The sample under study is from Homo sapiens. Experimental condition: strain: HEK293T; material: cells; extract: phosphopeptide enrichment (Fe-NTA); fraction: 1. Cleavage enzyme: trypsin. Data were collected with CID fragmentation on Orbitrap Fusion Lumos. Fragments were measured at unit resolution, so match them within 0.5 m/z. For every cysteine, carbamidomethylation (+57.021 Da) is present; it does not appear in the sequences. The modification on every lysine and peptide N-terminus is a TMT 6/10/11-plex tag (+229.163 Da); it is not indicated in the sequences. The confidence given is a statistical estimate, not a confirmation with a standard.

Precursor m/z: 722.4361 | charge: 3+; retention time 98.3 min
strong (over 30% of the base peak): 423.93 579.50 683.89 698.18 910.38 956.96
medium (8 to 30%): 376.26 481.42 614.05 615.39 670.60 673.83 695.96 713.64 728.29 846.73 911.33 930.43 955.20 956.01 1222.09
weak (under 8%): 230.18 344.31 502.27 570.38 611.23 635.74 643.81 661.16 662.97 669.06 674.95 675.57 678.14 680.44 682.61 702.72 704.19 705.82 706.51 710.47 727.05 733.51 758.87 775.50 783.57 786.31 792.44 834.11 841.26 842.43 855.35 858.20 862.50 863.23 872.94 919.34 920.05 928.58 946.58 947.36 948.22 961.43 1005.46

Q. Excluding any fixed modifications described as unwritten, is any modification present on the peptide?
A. Yep: phosphorylation on S7.

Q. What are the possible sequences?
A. NGTLILS(ph)PVDIKK (0.99)

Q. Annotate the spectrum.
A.
ion	m/z
y6++	579.50
y3++	423.93
y8-H3PO4++	670.60
b4	615.39
y4++	481.42
y3 or b12-H3PO4++	846.73
b5	728.29
y7-H3PO4++	614.05
y1	376.26
y10-H3PO4++	783.57
y11-H3PO4++	834.11
y9-H3PO4++	727.05
b3	502.27
y2	733.51
y12-H3PO4++	862.50
y7++	662.97
b1	344.31

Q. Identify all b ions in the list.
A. b1, b3, b4 and b5.

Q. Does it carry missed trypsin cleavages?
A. Yes: after K12 (1 in all).

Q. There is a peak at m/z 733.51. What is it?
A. For m/z 733.51, the assignment is y2: the last 2 residues (KK), charge 1+.